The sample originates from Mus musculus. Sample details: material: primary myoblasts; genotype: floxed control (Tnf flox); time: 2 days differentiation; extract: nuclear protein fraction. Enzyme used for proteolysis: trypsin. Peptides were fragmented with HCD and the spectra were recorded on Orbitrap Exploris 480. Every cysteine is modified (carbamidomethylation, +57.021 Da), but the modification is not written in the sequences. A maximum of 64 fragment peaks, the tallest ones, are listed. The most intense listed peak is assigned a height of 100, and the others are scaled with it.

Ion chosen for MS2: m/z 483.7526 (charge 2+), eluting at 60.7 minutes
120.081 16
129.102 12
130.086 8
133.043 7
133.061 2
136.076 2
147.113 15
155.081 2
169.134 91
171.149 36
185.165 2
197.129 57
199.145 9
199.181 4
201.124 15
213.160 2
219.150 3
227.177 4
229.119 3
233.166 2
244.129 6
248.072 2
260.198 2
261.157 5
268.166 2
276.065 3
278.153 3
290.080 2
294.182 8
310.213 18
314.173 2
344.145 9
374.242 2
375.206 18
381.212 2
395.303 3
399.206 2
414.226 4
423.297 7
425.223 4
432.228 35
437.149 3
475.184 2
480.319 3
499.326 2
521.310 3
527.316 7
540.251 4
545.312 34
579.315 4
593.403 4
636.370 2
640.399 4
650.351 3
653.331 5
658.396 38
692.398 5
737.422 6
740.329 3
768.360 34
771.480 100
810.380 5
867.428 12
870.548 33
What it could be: {"VVDLDMFK": "99%"}
Modifications: none
Elemental formula: C44H71N9O13S
Theoretical neutral mass: 965.4892 Da
Error: +1.5 ppm
Matched intensity: 24%
Backbone bonds with an ion: 7 of 7
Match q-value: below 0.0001
From protein: Prolyl endopeptidase-like (Prepl, Q8C167)
Marked peaks: a2 171.149; y6 768.360; immonium F 120.081; y1 147.113; y1-18 129.102; y7 867.428; int(DLD) 344.145; b2 199.145; y2 294.182; y1-17 130.086; y5 653.331; y3 425.223; y4 540.251; int(DLDM) 475.184; b3 314.173